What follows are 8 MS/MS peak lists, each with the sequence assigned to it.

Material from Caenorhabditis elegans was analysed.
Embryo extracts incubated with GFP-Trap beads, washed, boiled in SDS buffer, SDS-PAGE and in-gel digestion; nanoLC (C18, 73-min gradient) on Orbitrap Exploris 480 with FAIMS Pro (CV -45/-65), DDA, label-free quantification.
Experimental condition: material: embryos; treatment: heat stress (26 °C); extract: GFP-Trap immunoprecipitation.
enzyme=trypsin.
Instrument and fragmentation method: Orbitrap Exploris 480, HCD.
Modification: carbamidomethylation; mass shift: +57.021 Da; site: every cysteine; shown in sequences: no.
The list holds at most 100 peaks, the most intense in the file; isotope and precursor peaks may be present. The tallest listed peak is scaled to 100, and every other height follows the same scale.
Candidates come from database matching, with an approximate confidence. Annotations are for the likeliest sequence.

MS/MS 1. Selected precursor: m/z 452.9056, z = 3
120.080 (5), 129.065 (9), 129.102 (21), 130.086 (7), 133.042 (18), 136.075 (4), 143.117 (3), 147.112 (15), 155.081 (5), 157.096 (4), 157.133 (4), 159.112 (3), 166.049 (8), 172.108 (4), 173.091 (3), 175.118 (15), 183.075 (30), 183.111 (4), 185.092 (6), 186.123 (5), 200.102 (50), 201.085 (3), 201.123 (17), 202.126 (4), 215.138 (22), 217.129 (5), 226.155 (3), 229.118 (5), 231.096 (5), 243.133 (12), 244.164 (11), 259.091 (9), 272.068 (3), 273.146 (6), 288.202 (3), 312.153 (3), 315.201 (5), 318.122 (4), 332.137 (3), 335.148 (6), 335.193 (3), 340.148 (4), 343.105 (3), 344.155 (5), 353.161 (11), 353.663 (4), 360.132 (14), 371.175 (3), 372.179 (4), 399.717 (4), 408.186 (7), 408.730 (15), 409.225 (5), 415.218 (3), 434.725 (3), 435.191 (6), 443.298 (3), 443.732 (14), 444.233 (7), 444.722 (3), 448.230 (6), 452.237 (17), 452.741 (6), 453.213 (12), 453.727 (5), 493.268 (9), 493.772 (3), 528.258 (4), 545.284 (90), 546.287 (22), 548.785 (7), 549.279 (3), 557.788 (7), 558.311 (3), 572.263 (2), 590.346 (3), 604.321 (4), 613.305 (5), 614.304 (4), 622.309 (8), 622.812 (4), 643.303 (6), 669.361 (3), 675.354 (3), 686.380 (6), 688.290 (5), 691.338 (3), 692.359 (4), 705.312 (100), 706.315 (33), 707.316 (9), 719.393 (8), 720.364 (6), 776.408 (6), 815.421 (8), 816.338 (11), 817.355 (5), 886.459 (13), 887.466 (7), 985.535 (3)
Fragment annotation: 147.112: y1+, 244.164: y2+, 315.201: y3+, 443.298: y4+, 686.380: y6+, 815.421: y7+, 886.459: y8+, 443.732: y8++, 985.535: y9+, 493.268: y9++, 557.788: y10++, 622.309: y11++, 243.133: b2+, 372.179: b3+, 129.102: y1-H2O+, 130.086: y1-NH3+, 226.155: y2-H2O+, 434.725: y8-H2O++, 548.785: y10-H2O++, 549.279: y10-NH3++, 613.305: y11-H2O++, 215.138: a2+, 444.233: y8++ isotope, 493.772: y9++ isotope, 622.812: y11++ isotope, 887.466: y8+ isotope
Candidate: IEEVAEQDKAPK [confident]
Elemental formula: C58H97N15O22; Calculated monoisotopic mass: 1355.6933 Da; Cleavages seen: 10 of 11; Protein match: Calponin homology domain-containing protein (chdp-1, P91027); Residues the ladder does not order: Q7-D8

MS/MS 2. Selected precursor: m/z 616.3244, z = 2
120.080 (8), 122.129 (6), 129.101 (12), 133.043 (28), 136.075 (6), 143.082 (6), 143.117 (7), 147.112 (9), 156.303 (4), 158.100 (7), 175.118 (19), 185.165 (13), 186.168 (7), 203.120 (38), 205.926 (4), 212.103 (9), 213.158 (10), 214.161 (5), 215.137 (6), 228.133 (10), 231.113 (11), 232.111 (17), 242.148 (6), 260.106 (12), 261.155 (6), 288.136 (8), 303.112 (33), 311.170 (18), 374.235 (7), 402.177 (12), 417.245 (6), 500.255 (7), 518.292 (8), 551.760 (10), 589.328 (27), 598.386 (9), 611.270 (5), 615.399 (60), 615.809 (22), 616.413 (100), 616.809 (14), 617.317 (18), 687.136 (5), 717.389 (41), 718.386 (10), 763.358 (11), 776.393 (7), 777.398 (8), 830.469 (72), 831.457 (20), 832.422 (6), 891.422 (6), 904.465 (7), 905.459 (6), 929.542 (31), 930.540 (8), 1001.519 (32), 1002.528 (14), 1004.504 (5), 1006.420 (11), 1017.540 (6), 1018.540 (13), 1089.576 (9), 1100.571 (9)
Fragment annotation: 175.118: y1+, 417.245: y3+, 518.292: y4+, 589.328: y5+, 717.389: y6+, 830.469: y7+, 929.542: y8+, 1089.576: y9+, 143.082: b2+, 303.112: b3+, 402.177: b4+, 133.043: imm(C(cam)), 718.386: y6+ isotope, 930.540: y8+ isotope
Candidate: AACVLQATLER [confident]
Elemental formula: C51H90N16O17S; Calculated monoisotopic mass: 1230.6391 Da; Cleavages seen: 8 of 10; Protein match: SEC7 domain-containing protein (agef-1, G5EFH7); Residues the ladder does not order: L9-E10

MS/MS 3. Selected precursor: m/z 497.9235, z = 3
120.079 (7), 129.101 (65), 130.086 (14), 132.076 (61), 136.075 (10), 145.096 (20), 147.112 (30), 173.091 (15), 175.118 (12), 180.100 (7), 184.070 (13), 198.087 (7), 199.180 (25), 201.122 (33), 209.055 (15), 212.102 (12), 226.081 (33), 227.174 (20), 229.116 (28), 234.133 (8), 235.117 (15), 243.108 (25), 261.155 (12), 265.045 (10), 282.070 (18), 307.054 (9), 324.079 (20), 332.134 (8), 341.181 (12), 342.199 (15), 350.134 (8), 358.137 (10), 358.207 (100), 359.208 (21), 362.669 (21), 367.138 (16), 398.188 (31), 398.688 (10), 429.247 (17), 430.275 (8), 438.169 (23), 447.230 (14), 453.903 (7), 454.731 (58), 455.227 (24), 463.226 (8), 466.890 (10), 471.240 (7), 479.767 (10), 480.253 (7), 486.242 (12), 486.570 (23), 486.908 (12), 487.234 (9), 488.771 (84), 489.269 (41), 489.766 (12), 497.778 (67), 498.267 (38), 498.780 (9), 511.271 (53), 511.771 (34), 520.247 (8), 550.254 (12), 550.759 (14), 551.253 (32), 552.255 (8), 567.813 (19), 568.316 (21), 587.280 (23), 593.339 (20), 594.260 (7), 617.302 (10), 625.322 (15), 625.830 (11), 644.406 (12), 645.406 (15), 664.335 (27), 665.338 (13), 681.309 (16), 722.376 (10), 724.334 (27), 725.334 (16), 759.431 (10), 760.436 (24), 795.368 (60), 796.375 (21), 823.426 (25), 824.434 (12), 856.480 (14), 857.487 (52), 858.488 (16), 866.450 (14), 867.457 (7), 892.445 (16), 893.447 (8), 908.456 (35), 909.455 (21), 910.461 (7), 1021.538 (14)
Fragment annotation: 147.112: y1+, 261.155: y2+, 358.207: y3+, 587.280: y5+, 724.334: y6+, 362.669: y6++, 795.368: y7+, 398.188: y7++, 908.456: y8+, 454.731: y8++, 1021.538: y9+, 511.271: y9++, 567.813: y10++, 625.322: y11++, 243.108: b2+, 358.137: b3+, 129.101: y1-H2O+, 130.086: y1-NH3+, 341.181: y3-NH3+, 226.081: b2-NH3+, 342.199: int DII, 438.169: int AHND, 359.208: y3+ isotope, 398.688: y7++ isotope, 511.771: y9++ isotope, 568.316: y10++ isotope, 725.334: y6+ isotope, 796.375: y7+ isotope, 909.455: y8+ isotope, 910.461: y8+ 2nd isotope
Candidate: NQDIIIAHNDPNK [confident]
Elemental formula: C63H102N20O22; Calculated monoisotopic mass: 1490.7478 Da; Cleavages seen: 10 of 12; Protein match: Poly(A) polymerase (pap-1, Q9U2P3); Residues the ladder does not order: N1-Q2, N9-D10

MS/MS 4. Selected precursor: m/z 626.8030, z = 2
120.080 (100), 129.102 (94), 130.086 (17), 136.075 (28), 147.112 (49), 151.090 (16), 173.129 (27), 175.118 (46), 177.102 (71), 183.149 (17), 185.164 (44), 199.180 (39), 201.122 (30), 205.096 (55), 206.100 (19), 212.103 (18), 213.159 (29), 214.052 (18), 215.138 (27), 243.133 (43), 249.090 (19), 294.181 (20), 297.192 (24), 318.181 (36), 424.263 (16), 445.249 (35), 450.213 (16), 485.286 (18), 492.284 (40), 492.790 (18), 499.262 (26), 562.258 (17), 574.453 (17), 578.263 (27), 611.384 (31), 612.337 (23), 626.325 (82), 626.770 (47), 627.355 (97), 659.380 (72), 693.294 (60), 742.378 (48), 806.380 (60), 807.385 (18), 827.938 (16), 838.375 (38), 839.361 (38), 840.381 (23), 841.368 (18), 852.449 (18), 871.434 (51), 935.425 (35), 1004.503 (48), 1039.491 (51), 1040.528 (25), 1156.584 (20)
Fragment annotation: 175.118: y1+, 450.213: y3+, 578.263: y4+, 693.294: y5+, 806.380: y6+, 935.425: y7+, 205.096: b2+, 318.181: b3+, 742.378: y6-CH4SO+, 177.102: a2+, 120.080: imm(F), 206.100: b2+ isotope, 807.385: y6+ isotope
Candidate: GFLELDQQM(ox)R [confident]
Elemental formula: C53H85N15O18S; Calculated monoisotopic mass: 1251.5918 Da; Cleavages seen: 7 of 9; Protein match: Probable protein phosphatase 2C T23F11.1 (ppm-2, P49596); Residues the ladder does not order: G1-F2, Q8-M9

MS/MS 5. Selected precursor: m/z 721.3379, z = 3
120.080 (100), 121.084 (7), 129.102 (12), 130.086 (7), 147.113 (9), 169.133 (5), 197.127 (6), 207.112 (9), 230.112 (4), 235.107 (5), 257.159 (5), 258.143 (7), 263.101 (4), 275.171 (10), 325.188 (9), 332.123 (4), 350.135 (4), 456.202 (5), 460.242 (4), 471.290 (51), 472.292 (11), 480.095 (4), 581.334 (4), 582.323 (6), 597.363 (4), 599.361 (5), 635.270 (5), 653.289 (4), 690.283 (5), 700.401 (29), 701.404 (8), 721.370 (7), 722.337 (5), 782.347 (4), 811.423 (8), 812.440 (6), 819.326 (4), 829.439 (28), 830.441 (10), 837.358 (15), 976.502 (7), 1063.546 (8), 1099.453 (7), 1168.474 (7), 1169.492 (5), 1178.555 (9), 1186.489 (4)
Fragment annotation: 147.113: y1+, 275.171: y2+, 471.290: y4+, 599.361: y5+, 700.401: y6+, 829.439: y7+, 976.502: y8+, 1063.546: y9+, 1178.555: y10+, 460.242: b4+, 690.283: b6+, 837.358: b7+, 1099.453: b9+, 1186.489: b10+, 129.102: y1-H2O+, 130.086: y1-NH3+, 257.159: y2-H2O+, 258.143: y2-NH3+, 582.323: y5-NH3+, 811.423: y7-H2O+, 1168.474: b10-H2O+, 169.133: int PV-CO, 197.127: int PV, 207.112: int SF-CO, 230.112: int TQ, 235.107: int SF, 263.101: int DF, 325.188: int QPV, 332.123: int FDS-H2O, 350.135: int FDS, 120.080: imm(F), 121.084: imm(F) isotope, 472.292: y4+ isotope, 701.404: y6+ isotope, 830.441: y7+ isotope
Candidate: TTKEDDFFDSFETQPVQK [confident]
Elemental formula: C96H140N22O35; Calculated monoisotopic mass: 2160.9851 Da; Cleavages seen: 12 of 17; Protein match: Uncharacterized protein F07F6.4 (F07F6.4, Q09531); Residues the ladder does not order: T1-E4, P15-V16

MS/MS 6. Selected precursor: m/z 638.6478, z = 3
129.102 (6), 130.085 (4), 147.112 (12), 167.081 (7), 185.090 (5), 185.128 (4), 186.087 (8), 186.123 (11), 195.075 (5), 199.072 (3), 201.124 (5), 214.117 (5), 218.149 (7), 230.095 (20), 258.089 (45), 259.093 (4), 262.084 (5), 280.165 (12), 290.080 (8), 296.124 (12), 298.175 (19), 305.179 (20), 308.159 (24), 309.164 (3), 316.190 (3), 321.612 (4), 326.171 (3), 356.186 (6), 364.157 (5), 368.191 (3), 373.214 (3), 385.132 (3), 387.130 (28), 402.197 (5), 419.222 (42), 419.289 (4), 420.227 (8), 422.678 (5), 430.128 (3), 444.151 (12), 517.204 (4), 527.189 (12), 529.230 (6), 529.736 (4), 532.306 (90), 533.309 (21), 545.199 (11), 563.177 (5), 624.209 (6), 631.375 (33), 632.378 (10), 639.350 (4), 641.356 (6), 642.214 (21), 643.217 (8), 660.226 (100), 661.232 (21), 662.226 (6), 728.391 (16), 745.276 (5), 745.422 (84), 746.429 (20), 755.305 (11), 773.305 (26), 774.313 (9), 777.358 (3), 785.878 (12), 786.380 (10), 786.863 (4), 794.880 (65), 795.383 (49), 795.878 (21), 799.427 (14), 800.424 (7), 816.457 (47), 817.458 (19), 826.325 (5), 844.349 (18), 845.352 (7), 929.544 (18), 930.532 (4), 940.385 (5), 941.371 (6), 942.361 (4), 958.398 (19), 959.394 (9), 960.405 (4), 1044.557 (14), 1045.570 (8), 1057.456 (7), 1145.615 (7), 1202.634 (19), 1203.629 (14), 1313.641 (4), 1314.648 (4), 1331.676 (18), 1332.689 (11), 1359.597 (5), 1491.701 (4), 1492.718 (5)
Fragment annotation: 147.112: y1+, 218.149: y2+, 305.179: y3+, 419.222: y4+, 532.306: y5+, 631.375: y6+, 316.190: y6++, 745.422: y7+, 373.214: y7++, 816.457: y8+, 929.544: y9+, 1044.557: y10+, 1145.615: y11+, 1202.634: y12+, 1331.676: y13+, 1491.701: y14+, 794.880: y15++, 326.171: b3+, 129.102: y1-H2O+, 130.085: y1-NH3+, 201.124: y2-NH3+, 402.197: y4-NH3+, 728.391: y7-NH3+, 799.427: y8-NH3+, 1313.641: y13-H2O+, 1314.648: y13-NH3+, 785.878: y15-H2O++, 195.075: b2-H2O+, 308.159: b3-H2O+, 185.090: a2+, 298.175: a3+, 185.128: int LA, 186.087: int AN, 186.123: int NV-CO, 214.117: int NV, 230.095: int PC-CO, 258.089: int PC, 262.084: int CE-CO, 290.080: int CE, 387.130: int PCE, 444.151: int PCEG, 545.199: int PCEGT, 660.226: int PCEGTD, 259.093: int PC isotope, 309.164: b3-H2O+ isotope, 420.227: y4+ isotope, 533.309: y5+ isotope, 632.378: y6+ isotope, 661.232: int PCEGTD isotope, 746.429: y7+ isotope, 786.380: y15-H2O++ isotope, 795.383: y15++ isotope, 795.878: y15++ 2nd isotope, 800.424: y8-NH3+ isotope, 817.458: y8+ isotope, 1203.629: y12+ isotope, 1332.689: y13+ isotope
Candidate: (pyro)-QTIPCEGTDLANVLNSAK [confident]
Elemental formula: C80H132N22O30S; Calculated monoisotopic mass: 1912.9200 Da; Cleavages seen: 15 of 17; Protein match: Guanyl-specific ribonuclease pgl-3 (pgl-3, G5EBV6); Residues the ladder does not order: Q1-I3

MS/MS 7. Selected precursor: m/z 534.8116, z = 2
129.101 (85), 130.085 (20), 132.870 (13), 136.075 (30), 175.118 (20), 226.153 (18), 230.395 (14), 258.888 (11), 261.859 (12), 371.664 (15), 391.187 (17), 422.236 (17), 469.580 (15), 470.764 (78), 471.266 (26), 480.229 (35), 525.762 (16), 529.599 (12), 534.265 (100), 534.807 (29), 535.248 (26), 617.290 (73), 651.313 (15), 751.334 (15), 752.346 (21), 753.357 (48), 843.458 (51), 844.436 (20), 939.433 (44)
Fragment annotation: 175.118: y1+, 843.458: y8+, 422.236: y8++, 470.764: y9++, 226.153: b2+, 471.266: y4-H2O+, 534.807: parent++
Candidate: KPPVASSVQR [probable]
Elemental formula: C46H81N15O14; Calculated monoisotopic mass: 1067.6087 Da; Cleavages seen: 3 of 9; Protein match: TPX2 domain-containing protein (tpxl-1, G5EDE7); Residues the ladder does not order: P3-Q9

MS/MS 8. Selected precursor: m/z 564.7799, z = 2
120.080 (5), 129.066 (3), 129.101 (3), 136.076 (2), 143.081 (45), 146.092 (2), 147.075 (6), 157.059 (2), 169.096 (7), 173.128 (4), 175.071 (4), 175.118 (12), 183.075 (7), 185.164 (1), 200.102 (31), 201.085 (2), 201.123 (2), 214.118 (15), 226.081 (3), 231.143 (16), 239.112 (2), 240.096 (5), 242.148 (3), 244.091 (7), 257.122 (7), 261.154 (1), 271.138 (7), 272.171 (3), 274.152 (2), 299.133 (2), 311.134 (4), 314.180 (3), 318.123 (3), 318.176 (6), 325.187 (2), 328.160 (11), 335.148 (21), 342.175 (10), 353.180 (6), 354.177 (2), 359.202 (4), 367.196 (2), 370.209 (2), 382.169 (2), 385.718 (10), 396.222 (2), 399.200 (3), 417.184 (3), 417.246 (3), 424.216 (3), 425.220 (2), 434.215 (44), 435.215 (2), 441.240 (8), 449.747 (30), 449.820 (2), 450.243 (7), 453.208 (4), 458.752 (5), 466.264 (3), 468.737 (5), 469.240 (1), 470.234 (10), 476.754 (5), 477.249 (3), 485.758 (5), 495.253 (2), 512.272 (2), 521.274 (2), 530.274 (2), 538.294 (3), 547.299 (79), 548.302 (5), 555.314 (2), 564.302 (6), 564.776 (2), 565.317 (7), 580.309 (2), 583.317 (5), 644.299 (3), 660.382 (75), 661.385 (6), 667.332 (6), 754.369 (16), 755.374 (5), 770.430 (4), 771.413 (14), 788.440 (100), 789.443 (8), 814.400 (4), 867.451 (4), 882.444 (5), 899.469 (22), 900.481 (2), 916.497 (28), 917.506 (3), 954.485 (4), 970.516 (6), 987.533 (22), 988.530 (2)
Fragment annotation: 261.154: y3+, 318.176: y4+, 417.246: y5+, 580.309: y6+, 667.332: y7+, 754.369: y8+, 867.451: y9+, 954.485: y10+, 175.071: b2+, 129.101: y1-H2O+, 468.737: y10-H2O++, 157.059: b2-H2O+, 244.091: b3-H2O+, 147.075: a2+, 564.776: parent++, 136.076: imm(Y), 469.240: y10-H2O++ isotope, 755.374: y8+ isotope
Candidate: SSSLSSYVGGGK [probable]
Elemental formula: C47H77N13O19; Calculated monoisotopic mass: 1127.5459 Da; Cleavages seen: 8 of 11; Protein match: GHMP kinase C-terminal domain-containing protein (mvk-1, A0A8S4QB65); Residues the ladder does not order: G10-K12